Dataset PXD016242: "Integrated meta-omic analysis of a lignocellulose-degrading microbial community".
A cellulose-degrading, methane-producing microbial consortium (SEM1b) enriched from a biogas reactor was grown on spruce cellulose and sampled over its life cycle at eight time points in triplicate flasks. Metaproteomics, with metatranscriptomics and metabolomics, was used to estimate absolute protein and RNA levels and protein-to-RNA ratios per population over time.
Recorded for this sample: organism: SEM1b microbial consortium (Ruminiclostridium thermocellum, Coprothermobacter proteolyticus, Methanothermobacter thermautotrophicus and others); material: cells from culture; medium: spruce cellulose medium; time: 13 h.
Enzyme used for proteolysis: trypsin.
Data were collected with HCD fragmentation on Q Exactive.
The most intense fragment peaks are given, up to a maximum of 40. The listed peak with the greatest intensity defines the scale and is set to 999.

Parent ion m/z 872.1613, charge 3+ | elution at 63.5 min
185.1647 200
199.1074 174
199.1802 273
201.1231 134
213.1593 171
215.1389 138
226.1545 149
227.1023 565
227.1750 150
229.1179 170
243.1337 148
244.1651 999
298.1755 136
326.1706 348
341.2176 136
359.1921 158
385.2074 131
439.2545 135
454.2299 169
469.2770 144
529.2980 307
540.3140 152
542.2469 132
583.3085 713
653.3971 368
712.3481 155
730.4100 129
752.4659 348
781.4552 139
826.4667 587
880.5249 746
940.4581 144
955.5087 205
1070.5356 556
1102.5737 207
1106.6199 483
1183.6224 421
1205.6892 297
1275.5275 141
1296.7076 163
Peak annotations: {"y2 +PK": 244.17, "y3 +D": 359.19, "y5 +GL": 529.30, "y8 +PTV": 826.47, "y9 +E": 955.51, "y10 +D": 1070.54, "y11 +L": 1183.62, "y12 +I": 1296.71, "b4": 341.22, "b5 +Q": 469.28, "b6 +A": 540.31, "b7 +L": 653.40, "b8 +V": 752.47, "b10 +GA": 880.52, "b12 +PE": 1106.62, "b13 +V": 1205.69, "y2-H2O": 226.15, "y11-H2O²⁺": 583.31, "internal LV-CO": 185.16, "internal PT": 199.11, "internal LI-CO": 199.18, "internal TV": 201.12, "internal LV": 213.16, "internal PE": 227.10, "internal LI": 227.18, "internal EV": 229.12, "internal PTV": 298.18, "internal PEV": 326.17, "internal VGLD": 385.21, "internal PEVL": 439.25}
Putative IDs:
  VGLAQALVGAPEVLILDEPTVGLDPK (confidence 99%)
Calculated mass: 2613.4629 Da | Mass error: -0.3 ppm | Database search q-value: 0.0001 | Source protein: ABC transporter-like protein (Cst_c09360, L7VMQ3) | Position in protein: 141-166 | Taxon: Thermoclostridium stercorarium | Precursor neutral mass: 2613.462 Da | Order not fixed by the main ion series: V1-A4, G9-A10, P11-E12, P19-V21, G22-L23, P25-K26